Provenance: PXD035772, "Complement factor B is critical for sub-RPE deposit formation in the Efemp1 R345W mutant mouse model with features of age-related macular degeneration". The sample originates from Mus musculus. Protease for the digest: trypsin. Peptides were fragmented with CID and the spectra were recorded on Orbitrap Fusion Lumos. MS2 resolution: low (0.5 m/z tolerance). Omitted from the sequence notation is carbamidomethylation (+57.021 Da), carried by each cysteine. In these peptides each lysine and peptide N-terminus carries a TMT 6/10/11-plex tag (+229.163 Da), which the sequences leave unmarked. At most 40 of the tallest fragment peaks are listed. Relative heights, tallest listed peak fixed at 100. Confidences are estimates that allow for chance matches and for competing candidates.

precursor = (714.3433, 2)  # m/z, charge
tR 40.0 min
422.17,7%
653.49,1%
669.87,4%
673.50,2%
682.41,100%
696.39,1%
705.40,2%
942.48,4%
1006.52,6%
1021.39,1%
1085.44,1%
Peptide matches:
1. LGM(ox)AVSSDSCR | tentative
Observed mass: 1426.672 Da
Annotated peaks: 422.17 y3, 1006.52 b8